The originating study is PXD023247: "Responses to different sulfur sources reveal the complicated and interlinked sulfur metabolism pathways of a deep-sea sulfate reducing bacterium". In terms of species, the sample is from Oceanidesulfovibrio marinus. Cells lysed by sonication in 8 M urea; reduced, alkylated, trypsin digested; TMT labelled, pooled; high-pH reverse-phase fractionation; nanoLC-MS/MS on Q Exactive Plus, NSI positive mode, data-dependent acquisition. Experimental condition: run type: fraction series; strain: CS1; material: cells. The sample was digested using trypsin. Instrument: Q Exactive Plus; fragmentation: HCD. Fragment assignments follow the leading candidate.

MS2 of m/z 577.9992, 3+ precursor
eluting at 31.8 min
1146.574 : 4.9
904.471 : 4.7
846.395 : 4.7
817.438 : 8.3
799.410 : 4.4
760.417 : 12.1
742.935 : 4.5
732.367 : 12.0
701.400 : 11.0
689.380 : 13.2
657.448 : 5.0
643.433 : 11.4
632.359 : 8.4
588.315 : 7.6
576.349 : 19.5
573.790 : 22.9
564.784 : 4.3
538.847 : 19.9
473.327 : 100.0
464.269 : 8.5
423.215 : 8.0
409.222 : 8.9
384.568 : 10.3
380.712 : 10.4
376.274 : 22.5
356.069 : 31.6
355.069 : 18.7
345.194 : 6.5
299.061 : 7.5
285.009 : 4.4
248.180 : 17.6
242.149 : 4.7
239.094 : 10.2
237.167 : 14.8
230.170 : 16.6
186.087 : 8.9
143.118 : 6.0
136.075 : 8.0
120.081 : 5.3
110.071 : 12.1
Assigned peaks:
m/z 120.081: imm F
m/z 186.087: int GQ
m/z 230.170: intact tag
m/z 237.167: y2 2+
m/z 376.274: y1
m/z 464.269: b2
m/z 473.327: y2
m/z 632.359: b4
m/z 643.433: y4
m/z 689.380: b5
m/z 760.417: b6
m/z 817.438: b7
m/z 904.471: b8
m/z 1146.574: b11
Peptide: [+229.1629]-SFPAGAGSGQGLPK[+229.1629]
P(correct): 99%
Runners-up: none
Modified residues: a TMT 6/10/11-plex tag on the N-terminus and a TMT 6/10/11-plex tag on K14; Theoretical neutral mass: 1730.9721 Da; Species: Oceanidesulfovibrio marinus; Neutral mass: 1730.976 Da; Stretches of unproven order: S1-F2, P3-A4, G9-Q10